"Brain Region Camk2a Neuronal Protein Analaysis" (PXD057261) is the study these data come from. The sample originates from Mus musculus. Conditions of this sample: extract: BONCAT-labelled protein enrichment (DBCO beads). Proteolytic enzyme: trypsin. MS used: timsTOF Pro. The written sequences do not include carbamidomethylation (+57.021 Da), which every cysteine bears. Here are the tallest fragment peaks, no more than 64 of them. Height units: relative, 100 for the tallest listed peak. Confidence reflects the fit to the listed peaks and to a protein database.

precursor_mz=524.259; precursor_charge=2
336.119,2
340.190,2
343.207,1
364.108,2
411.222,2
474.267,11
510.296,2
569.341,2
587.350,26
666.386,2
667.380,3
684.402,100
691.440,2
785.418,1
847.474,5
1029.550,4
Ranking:
- (+27.99)-GDYPLEAVR	very likely
Modifications: formylation on the N-terminus | Chemical formula: C46H70N12O16 | Monoisotopic mass: 1046.5033 Da | Explained intensity: 93% | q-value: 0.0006 | Protein: Pyruvate kinase PKM (Pkm, P52480) | Residues: 368-376 | Protein's organism: Mus musculus | Measured neutral mass: 1046.503 Da
Ions assigned:
336.119,2 "a3"
340.190,2 "unassigned"
343.207,1 "unassigned"
364.108,2 "b3"
411.222,2 "internal PLEA"
474.267,11 "y4"
510.296,2 "unassigned"
569.341,2 "y5-H2O"
587.350,26 "y5"
666.386,2 "y6-H2O"
667.380,3 "y6-NH3"
684.402,100 "y6"
691.440,2 "unassigned"
785.418,1 "unassigned"
847.474,5 "y7"
1029.550,4 "unassigned"